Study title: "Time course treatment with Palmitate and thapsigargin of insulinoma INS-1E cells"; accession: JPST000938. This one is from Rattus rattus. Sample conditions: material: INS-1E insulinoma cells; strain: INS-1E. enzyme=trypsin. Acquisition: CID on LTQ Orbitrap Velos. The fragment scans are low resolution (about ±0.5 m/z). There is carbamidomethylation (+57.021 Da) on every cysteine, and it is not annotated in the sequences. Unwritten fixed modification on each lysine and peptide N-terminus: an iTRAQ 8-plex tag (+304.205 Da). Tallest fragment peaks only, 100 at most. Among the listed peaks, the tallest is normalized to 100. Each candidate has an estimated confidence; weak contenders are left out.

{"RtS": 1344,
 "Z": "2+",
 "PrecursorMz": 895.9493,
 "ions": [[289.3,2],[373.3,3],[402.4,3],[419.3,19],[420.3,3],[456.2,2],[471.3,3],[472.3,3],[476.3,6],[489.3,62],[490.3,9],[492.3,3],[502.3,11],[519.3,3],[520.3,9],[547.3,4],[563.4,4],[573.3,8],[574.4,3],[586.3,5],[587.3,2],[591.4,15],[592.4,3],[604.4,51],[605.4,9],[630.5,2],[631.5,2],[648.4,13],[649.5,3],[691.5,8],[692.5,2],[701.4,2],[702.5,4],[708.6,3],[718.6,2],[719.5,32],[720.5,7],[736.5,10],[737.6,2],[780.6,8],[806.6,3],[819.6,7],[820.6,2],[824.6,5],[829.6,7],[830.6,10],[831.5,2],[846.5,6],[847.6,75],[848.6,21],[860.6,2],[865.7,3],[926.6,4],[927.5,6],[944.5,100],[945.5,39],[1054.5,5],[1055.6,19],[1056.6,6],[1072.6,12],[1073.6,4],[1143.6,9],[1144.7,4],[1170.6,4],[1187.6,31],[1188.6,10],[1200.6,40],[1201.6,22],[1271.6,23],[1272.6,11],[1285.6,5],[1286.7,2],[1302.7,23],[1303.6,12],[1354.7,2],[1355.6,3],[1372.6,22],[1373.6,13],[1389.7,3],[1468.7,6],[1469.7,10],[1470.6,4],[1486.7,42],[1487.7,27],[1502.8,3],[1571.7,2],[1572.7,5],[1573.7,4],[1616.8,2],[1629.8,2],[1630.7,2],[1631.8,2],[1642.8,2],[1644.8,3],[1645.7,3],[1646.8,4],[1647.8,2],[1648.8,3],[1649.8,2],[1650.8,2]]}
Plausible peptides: {"NTAGAQPQDDSIGGR": "99%"}
PTMs: only the fixed ones; Formula: C65[13C]7H119N24[15N]O28; Calculated mass: 1789.8862 Da; Mass error: -1.2 ppm
Interpreted peaks: 289.3 = y3+, 402.4 = y4+, 489.3 = y5+, 604.4 = y6+, 944.5 = y9+, 1143.6 = y11+, 1200.6 = y12+, 1271.6 = y13+, 1372.6 = y14+, 419.3 = b1+, 520.3 = b2+, 591.4 = b3+, 648.4 = b4+, 1187.6 = b9+, 1302.7 = b10+, 1389.7 = b11+, 1502.8 = b12+, 1616.8 = b14+, 471.3 = y5-H2O+, 472.3 = y5-NH3+, 586.3 = y6-H2O+, 1354.7 = y14-H2O+, 1355.6 = y14-NH3+, 502.3 = b2-H2O+, 573.3 = b3-H2O+, 630.5 = b4-H2O+, 830.6 = b6-NH3+, 1170.6 = b9-NH3+, 1285.6 = b10-NH3+, 492.3 = a2+, 563.4 = a3+, 691.5 = a5+, 819.6 = a6+, 719.5 = b5+ or y7+, 847.6 = b6+ or y8+, 1055.6 = b8-NH3+ or y10-NH3+, 1072.6 = b8+ or y10+, 420.3 = b1+ M+1, 490.3 = y5+ M+1, 592.4 = b3+ M+1, 605.4 = y6+ M+1, 649.5 = b4+ M+1, 831.5 = b6-NH3+ M+1, 945.5 = y9+ M+1, 1144.7 = y11+ M+1, 1188.6 = b9+ M+1, 1201.6 = y12+ M+1, 1272.6 = y13+ M+1, 1286.7 = b10-NH3+ M+1, 1303.6 = b10+ M+1, 1373.6 = y14+ M+1